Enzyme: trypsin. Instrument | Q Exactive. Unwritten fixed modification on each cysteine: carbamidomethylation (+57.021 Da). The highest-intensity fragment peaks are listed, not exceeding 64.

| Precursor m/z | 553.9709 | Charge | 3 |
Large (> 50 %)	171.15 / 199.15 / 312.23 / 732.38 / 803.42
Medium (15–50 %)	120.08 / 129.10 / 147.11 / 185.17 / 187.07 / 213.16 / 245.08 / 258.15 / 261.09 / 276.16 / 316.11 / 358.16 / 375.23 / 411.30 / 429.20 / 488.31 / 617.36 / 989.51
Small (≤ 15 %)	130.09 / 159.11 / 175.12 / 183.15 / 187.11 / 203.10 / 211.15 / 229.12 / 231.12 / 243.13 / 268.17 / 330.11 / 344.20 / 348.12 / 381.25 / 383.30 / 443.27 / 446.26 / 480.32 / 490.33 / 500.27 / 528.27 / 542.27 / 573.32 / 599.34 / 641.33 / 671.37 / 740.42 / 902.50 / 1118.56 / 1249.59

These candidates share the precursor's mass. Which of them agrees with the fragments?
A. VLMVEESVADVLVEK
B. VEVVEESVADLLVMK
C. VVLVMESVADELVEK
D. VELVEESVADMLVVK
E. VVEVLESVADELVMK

Answer: C, VVLVMESVADELVEK.

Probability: 99%
Annotated peaks: {"y7": 803.42, "a2": 171.15, "b3": 312.23, "y6": 732.38, "b2": 199.15, "y2": 276.16, "VL-CO internal": 185.17, "y5": 617.36, "VL internal": 213.16, "y2-H2O": 258.15, "ADEL internal": 429.20, "y3": 375.23, "b4": 411.30, "ADE internal": 316.11, "DE internal": 245.08, "DEL internal": 358.16, "y1-H2O": 129.10, "y4": 488.31, "y1": 147.11, "AD internal": 187.07, "ME internal": 261.09, "y9": 989.51, "SV-CO internal": 159.11, "MES-H2O internal": 330.11, "y1-NH3": 130.09, "VLVM internal": 443.27, "a4": 383.30, "y8": 902.50, "y11": 1249.59, "VM internal": 231.12, "y5-H2O": 599.34, "y10": 1118.56, "b7-H2O": 740.42, "SV internal": 187.11, "VE internal": 229.12, "MES internal": 348.12, "EL internal": 243.13, "LVM internal": 344.20}